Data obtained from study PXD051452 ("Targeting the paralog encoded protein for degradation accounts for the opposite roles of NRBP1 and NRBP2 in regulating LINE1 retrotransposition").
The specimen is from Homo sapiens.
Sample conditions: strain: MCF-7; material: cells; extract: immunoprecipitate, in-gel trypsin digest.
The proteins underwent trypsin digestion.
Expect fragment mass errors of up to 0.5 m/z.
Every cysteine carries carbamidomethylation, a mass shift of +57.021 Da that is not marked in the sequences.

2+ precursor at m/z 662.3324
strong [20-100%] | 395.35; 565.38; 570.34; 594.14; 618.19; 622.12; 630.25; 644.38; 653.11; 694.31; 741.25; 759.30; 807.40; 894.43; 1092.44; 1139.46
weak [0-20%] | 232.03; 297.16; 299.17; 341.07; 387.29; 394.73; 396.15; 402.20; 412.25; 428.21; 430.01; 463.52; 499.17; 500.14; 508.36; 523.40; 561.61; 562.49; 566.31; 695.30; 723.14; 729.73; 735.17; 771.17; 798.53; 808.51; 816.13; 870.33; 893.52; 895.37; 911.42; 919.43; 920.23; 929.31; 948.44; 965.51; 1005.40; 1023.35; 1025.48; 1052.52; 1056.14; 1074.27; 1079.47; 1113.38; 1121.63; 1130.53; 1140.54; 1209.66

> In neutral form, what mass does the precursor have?
Neutral mass = 2 × (m/z − 1.00728) = 1322.650 Da.

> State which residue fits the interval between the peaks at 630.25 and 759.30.
A gap of 129.05 fits glutamate (E), residue mass 129.04.

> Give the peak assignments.
y2 +GR	232.03
y3 +M[+31.9898]	395.35
y4 +L	508.36
y5 +G	565.38
y6 +E	694.31
y7 +I	807.40
y8 +S	894.43
y9 +A	965.51
y10 +S	1052.52
y11 +S	1139.46
y11^2	570.34
b5	430.01
b7 +SI	630.25
b8 +E	759.30
b10 +GL	929.31
b11 +M[+31.9898]	1092.44
y9-NH3	948.44
b4-H2O	341.07
b5-H2O	412.25
b6-H2O	499.17
b8-H2O	741.25
b9-H2O	798.53
b10-H2O	911.42
a5	402.20
p-H2O^2	653.11
b6-H2O isotope	500.14
y5 isotope	566.31
y6 isotope	695.30
y7 isotope	808.51
y8 isotope	895.37
y11 isotope	1140.54

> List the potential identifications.
  AISSASIEGLM[+31.9898]GR - highly likely

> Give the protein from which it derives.
Nuclear receptor corepressor 2 (NCOR2, Q9Y618), residues 1321 to 1333.

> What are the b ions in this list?
b5, b7, b8, b10 and b11.